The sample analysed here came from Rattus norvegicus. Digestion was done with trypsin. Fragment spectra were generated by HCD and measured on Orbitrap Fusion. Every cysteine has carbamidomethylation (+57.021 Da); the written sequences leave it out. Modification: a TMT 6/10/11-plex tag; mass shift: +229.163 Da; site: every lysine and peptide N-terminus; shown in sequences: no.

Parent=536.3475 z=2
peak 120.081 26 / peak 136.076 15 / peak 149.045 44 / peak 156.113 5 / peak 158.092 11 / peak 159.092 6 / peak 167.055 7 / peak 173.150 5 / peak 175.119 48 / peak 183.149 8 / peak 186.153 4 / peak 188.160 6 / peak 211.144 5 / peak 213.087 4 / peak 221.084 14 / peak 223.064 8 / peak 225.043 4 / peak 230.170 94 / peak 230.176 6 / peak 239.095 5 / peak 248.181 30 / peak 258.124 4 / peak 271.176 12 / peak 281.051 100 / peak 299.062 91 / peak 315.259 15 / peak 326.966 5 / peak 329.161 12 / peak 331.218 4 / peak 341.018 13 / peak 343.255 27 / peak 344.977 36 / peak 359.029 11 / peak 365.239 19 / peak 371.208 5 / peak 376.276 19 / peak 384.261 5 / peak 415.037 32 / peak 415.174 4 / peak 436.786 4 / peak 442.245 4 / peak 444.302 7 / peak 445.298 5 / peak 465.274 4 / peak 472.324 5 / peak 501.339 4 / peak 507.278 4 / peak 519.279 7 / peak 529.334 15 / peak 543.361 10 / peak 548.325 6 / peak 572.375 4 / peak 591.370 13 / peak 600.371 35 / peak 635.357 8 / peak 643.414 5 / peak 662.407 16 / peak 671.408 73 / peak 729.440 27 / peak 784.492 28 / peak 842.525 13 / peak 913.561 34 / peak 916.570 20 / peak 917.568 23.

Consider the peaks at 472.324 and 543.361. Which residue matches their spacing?
Observed difference: 71.037. Matching residue: alanine (A). Residue mass: 71.037.

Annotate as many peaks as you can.
- y1, 175.119
- y4, 472.324
- y5, 543.361
- y6, 729.440
- b1, 343.255
- b2, 529.334
- b3, 600.371
- b4, 671.408
- b5, 784.492
- y1-NH3, 158.092
- y2-NH3, 271.176
- y3-NH3, 384.261
- a1, 315.259
- a2, 501.339
- a3, 572.375
- a4, 643.414
- int. WAA, 329.161
- int. WAAL, 442.245
- Imm-W, 159.092
- intact tag, 230.170

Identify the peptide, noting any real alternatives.
#1 LWAALLR, probability 99%

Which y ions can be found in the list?
y1, y4, y5 and y6.

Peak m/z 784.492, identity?
m/z 784.492: b5, the first 5 residues (LWAAL), charge 1+.

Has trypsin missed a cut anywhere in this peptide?
None present.